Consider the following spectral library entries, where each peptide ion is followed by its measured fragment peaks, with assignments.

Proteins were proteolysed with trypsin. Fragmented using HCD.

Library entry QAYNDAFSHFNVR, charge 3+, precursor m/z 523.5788
110.071,53 [imm. H]
112.087,5 [imm. R-NH3]
120.081,38 [imm. F]
129.103,34
130.066,6
130.086,15
132.081,12
136.076,100 [imm. Y]
143.118,6
147.113,30
154.098,6
155.082,14
157.134,20
158.093,7 [y1-NH3]
159.093,9
171.113,8
172.108,7 [a2]
173.128,7
175.120,35 [y1]
182.093,6 [b2-H2O]
183.149,6
185.132,8
185.165,34
187.108,11
201.124,11
207.114,6
211.109,5
213.160,15
215.103,13
216.114,9
230.078,5 [internal-ND]
266.124,9
292.166,6
300.157,8
310.177,47
336.685,10 [y5(2+)]
380.197,6 [y6(2+)]
388.233,7 [y3]
409.245,6
413.226,9
453.732,6 [y7(2+)]
509.228,7
513.312,7
535.298,22 [y4]
569.318,29
574.225,8 [b5-H2O]
595.275,7 [y10-NH3(2+)]
632.346,6
633.310,6
634.304,7
645.270,6 [b6-H2O]
672.360,14 [y5]
682.401,9
742.368,5 [y6-NH3]
745.407,6
753.443,9
759.391,22 [y6]
818.435,7
832.448,17
860.433,12
861.453,9
889.472,13
906.462,12 [y7]
1062.645,14
Confidence: very high

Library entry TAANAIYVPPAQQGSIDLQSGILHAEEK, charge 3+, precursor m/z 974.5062
110.072,17 [imm. H]
129.102,7 [y1-H2O]
136.076,8 [imm. Y]
145.098,4 [a2]
147.114,4 [y1]
171.150,4
173.093,11 [b2]
175.120,5
186.088,7 [internal-AN]
199.145,6
244.130,4 [b3]
252.110,4
257.125,9 [internal-QQ]
299.173,4 [internal-NAI]
328.160,4
340.163,3 [b4-H2O]
356.149,3
358.173,4 [b4]
394.213,3 [internal-PPAQ]
411.201,5 [b5-H2O]
412.183,9 [b5-NH3]
429.209,13 [b5]
476.237,7 [y4]
489.275,6
497.275,4
522.267,6 [internal-PPAQQ]
525.274,5 [b6-NH3]
542.296,5 [b6]
613.293,9 [y5]
648.342,5
661.329,6
688.335,4 [b7-NH3]
712.867,4
726.384,6 [y6]
774.410,5
792.390,5
821.934,5
825.909,26
857.452,5
873.484,7
876.434,15
876.923,6
894.438,10
896.480,4 [y8]
921.970,7
966.495,4 [y9-NH3]
966.974,4
983.522,6 [y9]
986.498,7
1011.012,4 [y19(2+)]
1045.529,18
1050.551,8 [y20-H2O(2+)]
1051.042,12 [y20-NH3(2+)]
1059.552,100 [y20(2+)]
1109.091,5 [y21(2+)]
1158.609,11
1224.660,8 [y11]
1295.696,7
1339.691,5 [y12]
1505.790,4
1596.834,6 [y15]
1650.824,8
1651.794,3
2969.116,3
Confidence: very high

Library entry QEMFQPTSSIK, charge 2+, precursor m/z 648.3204
110.072,24
120.081,73 [imm. F]
129.066,8
129.103,64 [y1-H2O]
130.087,28 [y1-NH3]
136.076,62
147.113,47 [y1]
165.103,9
173.129,37 [internal-SI-CO]
175.121,12
185.092,9
185.165,8
195.076,9
198.089,7
201.124,8 [internal-SI]
203.104,10
207.113,24
212.104,16
213.087,15
230.114,24 [a2]
231.097,9
235.108,17
240.099,21 [b2-H2O]
241.082,9 [b2-NH3]
244.166,17
251.124,9
258.109,32 [b2]
260.198,14 [y2]
276.136,14 [internal-FQ]
284.125,11
288.204,18
347.230,11 [y3]
355.157,9
358.211,8
371.140,9 [b3-H2O]
372.122,23 [b3-NH3]
373.175,9 [internal-PTSS]
389.144,7
434.263,13 [y4]
444.283,29
468.250,9
535.316,7 [y5]
585.344,10
614.360,7
632.364,100 [y6]
639.316,18 [precursor-H2O(2+)]
646.267,19 [b5-H2O]
651.386,8
688.341,12
698.422,8
715.383,8
742.415,11 [y7-H2O]
743.400,30 [y7-NH3]
811.512,13
859.490,16
907.489,18 [y8]
960.528,8
1009.487,7
1037.497,9
1038.532,21 [y9]
1061.588,8
1070.531,7
1122.576,9
1167.642,8
Confidence: very high

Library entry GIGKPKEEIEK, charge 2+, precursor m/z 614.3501
110.072,6
129.103,100 [y1-H2O]
129.115,7
130.087,17 [y1-NH3]
143.118,39 [a2]
144.081,6
147.113,20 [y1]
158.093,4
169.097,5
171.114,8 [b2]
175.120,26
186.124,87
193.098,6
197.104,4
214.132,5
225.763,5
225.787,4
226.156,11
228.136,4 [b3]
240.135,7
244.166,27
258.146,14 [y2-H2O]
272.125,11
276.156,11 [y2]
338.221,9 [b4-H2O]
355.204,4
415.182,4
429.231,5
436.741,8 [y7(2+)]
484.244,9 [internal-PKEE]
500.275,4 [y4-H2O]
518.278,8 [y4]
529.299,13 [y9(2+)]
549.806,5
569.332,7
586.300,12
596.828,4
597.330,18 [internal-PKEEI]
598.325,7
605.344,7 [precursor-H2O(2+)]
605.794,4
606.347,7
606.840,14
644.411,14
647.330,9 [y5]
726.361,13
744.382,4
747.362,5
759.431,5
776.438,5
839.466,8 [b8]
854.455,7 [y7-H2O]
872.474,75 [y7]
876.412,4
888.488,5
906.449,5
907.448,6
911.489,6
956.519,6
1016.577,11
1027.587,4
1055.577,8
1057.592,15 [y9]
1081.586,8 [b10]
Confidence: very high

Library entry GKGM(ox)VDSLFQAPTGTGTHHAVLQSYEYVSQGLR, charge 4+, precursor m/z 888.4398
110.071,7 [imm. H]
120.081,64 [imm. F]
129.103,18
136.076,26 [imm. Y]
165.103,7
171.113,5 [internal-AV]
175.119,9 [y1]
186.124,6 [b2]
276.135,14 [internal-FQ]
293.114,4 [internal-YE]
345.226,7 [y3]
388.703,4
430.705,7
473.285,6 [y4]
476.235,6 [b9(2+)]
480.240,7
489.249,5 [b5]
540.268,5 [b10(2+)]
560.316,38 [y5]
575.783,6 [b11(2+)]
600.812,5
604.278,6 [b6]
635.321,4
652.303,6
659.386,25 [y6]
691.310,6 [b7]
740.394,5 [b8-CH4SO]
761.373,5
776.395,4 [a8]
786.383,5 [b8-H2O]
787.401,6
789.368,7
804.395,36 [b8]
807.401,6
822.449,38 [y7]
860.402,9
875.449,5 [y15(2+)]
933.469,5
951.481,47
959.473,11
1015.519,5 [b10-CH4SO]
1023.017,5 [y18(2+)]
1055.018,4 [b21(2+)]
1072.555,8
1079.527,9 [b10]
1086.559,8 [b11-CH4SO]
1102.057,8 [y20(2+)]
1114.555,15 [y9]
1143.582,5
1150.560,15 [b11]
1152.574,13 [y21(2+)]
1183.586,7 [y10-H2O]
1192.096,11 [y22-H2O(2+)]
1200.637,5
1201.100,54 [y22(2+)]
1201.600,100 [y22(2+)+i]
1203.083,4
1236.621,12 [y23(2+)]
1292.137,4
1329.647,12 [y11]
1442.733,12 [y12]
1541.799,8 [y13]
1612.839,10 [y14]
1749.899,7 [y15]
Confidence: very high